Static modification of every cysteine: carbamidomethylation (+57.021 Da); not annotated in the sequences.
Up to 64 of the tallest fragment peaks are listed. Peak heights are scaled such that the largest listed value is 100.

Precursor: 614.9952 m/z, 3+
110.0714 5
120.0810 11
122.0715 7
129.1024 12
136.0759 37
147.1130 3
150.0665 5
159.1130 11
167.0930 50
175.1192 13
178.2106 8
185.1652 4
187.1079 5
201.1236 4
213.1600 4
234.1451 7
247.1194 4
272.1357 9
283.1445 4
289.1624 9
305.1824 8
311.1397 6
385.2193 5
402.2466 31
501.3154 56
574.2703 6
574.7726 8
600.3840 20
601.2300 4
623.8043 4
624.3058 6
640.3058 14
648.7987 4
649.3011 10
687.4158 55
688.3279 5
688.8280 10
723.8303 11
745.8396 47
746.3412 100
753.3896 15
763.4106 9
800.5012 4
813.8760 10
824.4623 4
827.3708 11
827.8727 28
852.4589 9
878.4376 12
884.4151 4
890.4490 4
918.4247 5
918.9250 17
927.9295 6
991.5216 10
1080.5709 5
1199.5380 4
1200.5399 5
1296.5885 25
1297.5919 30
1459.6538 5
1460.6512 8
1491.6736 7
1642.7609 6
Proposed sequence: none found
Measured neutral mass: 1841.964 Da

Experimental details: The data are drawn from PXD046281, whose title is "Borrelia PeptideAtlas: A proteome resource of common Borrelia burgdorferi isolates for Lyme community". organism=Borreliella burgdorferi. Sample details: run type: fraction series; strain: B31-5A4; extract: total proteome, high pH reversed-phase fractionation; fraction: fraction 6.